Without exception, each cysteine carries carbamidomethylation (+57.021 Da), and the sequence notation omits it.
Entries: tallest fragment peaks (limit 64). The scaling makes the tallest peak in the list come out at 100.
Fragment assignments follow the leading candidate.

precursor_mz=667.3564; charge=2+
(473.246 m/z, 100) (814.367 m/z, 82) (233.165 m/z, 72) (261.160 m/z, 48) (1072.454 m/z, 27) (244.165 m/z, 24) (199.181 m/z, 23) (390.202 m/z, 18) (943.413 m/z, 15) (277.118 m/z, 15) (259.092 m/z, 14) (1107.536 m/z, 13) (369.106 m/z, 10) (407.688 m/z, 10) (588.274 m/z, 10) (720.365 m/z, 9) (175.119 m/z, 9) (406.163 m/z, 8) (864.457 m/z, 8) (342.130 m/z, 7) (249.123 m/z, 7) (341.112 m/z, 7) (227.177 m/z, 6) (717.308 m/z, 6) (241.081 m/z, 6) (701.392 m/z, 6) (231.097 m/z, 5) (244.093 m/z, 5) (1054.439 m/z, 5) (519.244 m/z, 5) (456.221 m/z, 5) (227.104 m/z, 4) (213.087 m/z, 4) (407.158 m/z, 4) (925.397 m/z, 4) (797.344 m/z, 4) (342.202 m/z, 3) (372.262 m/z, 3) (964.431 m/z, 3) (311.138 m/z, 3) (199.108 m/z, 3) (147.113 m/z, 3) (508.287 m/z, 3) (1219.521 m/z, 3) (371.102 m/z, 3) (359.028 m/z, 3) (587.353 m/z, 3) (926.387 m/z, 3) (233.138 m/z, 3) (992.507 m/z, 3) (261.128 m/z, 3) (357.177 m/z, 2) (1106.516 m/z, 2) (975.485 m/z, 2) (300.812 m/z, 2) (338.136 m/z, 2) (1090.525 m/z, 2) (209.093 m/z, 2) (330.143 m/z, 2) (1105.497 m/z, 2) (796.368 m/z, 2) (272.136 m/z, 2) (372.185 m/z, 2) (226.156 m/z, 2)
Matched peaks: 147.11 [y(1) +K] | 244.17 [y(2) +P] | 372.26 [y(3) +K] | 587.35 [y(5) +SQ] | 701.39 [y(6) +N] | 864.46 [y(7) +Y] | 992.51 [y(8) +Q] | 1107.54 [y(9) +D] | 227.18 [b(2) +LL] | 342.20 [b(3) +D] | 226.16 [y(2)-H2O] | 975.49 [y(8)-NH3] | 1090.53 [y(9)-NH3] | 199.18 [a(2)]
Top candidate: LLDQYNSQKPK, 90%
Modified residues: none
Precursor mass error: -4.1 ppm
Matched intensity: 15%
Bonds covered: 8 of 10
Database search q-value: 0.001
From protein: Catalase (Cat, P04762)
Organism: Rattus norvegicus
Order not shown by the fragments: S7-Q8

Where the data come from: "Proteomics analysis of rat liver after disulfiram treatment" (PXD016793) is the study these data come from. The sample was sourced from Rattus norvegicus. Sample details: strain: Sprague-Dawley; material: liver; treatment: none (standard diet alone); dose: 0 mg/kg body weight; medium: standard diet; time: 12 weeks. Protease for the digest: trypsin. Mass spectrometer: Q Exactive. Fragmentation method: HCD.